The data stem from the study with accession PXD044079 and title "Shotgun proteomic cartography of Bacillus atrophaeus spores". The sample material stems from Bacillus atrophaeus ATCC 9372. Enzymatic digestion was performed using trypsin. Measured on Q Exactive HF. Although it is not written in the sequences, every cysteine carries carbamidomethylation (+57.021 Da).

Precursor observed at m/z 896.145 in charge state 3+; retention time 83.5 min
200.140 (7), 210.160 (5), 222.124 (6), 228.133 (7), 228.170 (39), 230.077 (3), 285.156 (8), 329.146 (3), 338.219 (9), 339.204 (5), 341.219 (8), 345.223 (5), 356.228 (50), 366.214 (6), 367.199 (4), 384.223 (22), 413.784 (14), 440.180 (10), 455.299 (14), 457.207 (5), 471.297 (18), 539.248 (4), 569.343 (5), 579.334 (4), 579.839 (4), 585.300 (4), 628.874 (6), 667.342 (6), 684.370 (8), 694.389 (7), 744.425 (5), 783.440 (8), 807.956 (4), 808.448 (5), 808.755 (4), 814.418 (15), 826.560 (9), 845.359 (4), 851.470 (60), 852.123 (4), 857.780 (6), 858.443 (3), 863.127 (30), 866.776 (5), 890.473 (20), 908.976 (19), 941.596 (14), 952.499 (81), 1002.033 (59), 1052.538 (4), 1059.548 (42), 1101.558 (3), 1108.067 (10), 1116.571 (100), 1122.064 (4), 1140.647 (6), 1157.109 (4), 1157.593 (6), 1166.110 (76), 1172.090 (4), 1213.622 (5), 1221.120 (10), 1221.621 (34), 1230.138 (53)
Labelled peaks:
ion	m/z
internal QV-CO	200.140
b2-H2O	210.160
internal QV	228.133
b2	228.170
internal ND	230.077
internal VND	329.146
b3-H2O	338.219
b3-NH3	339.204
y3	345.223
b3	356.228
y7 2+	413.784
b4	455.299
internal QVND	457.207
y8 2+	471.297
b5	569.343
y10 2+	579.334
y10 2+ M+1	579.839
y11 2+	628.874
b6-NH3	667.342
b6	684.370
y12 2+	694.389
b7	783.440
y14 2+	807.956
y7	826.560
y15 2+	851.470
y23 3+	863.127
parent-NH3 3+	890.473
y16 2+	908.976
y8	941.596
y17 2+	952.499
y18 2+	1002.033
y19 2+	1059.548
y20-NH3 2+	1108.067
y20 2+	1116.571
y10-NH3	1140.647
y21-H2O 2+	1157.109
y21-NH3 2+	1157.593
y21 2+	1166.110
y22-H2O 2+	1221.120
y22-NH3 2+	1221.621
y22 2+	1230.138
Peptide: VKQVNDVSDSQVMVTDDRVIIAVR
Certainty: very high, 99%
Not ruled out: n/a
Modifications: none | Formula: C113H196N34O39S | Calculated monoisotopic mass: 2685.4120 Da | Protein match: Spore cortex protein (BATR1942_11680, A0ABM5LZT9) | Position in protein: 135-158 | Measured neutral mass: 2685.413 Da